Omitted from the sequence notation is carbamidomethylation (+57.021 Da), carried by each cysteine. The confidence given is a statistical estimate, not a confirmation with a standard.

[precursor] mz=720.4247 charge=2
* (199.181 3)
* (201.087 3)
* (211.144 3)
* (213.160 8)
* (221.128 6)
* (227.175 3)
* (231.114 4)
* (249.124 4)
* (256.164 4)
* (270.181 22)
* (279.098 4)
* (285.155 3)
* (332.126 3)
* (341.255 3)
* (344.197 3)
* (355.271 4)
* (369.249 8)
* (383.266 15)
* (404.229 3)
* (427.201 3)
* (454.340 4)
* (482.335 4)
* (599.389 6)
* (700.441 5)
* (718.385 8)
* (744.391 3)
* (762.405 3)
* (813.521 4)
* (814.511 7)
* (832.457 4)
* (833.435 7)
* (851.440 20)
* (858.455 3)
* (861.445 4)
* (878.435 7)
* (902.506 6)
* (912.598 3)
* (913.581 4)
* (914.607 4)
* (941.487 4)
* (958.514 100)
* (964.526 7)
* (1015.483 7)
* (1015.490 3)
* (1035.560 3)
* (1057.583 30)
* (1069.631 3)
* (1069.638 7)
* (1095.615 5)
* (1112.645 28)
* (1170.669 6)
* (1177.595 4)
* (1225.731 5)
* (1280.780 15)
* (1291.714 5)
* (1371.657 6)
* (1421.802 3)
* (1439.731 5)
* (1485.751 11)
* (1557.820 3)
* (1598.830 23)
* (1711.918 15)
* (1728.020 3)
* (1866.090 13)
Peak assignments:
m/z 958.514: y8
m/z 1057.583: y9
m/z 1170.669: y10
m/z 270.181: b3
m/z 383.266: b4
m/z 482.335: b5
m/z 941.487: y8-NH3
m/z 355.271: a4
m/z 454.340: a5
Possible identities: {"GVLIVPVNTLMQR": 0.90}
Modified residues: none | Formula: C64H114N18O17S | Precursor error: +1.3 ppm | Bonds covered: 3 of 12 | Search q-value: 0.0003 | Precursor neutral mass: 1438.835 Da | Stretches of unproven order: G1-L3, P6-R13

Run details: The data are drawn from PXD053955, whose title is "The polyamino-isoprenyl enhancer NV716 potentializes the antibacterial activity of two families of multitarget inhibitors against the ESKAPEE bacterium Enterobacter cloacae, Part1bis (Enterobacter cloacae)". Source organism: Enterobacter cloacae. Experimental condition: strain: ATCC 23355; material: cell lysate; extract: streptavidin enrichment of click-labelled proteins. enzyme=trypsin. Mass spectrometer: Q Exactive Plus. Note that fragments of known charge are reported as if singly charged.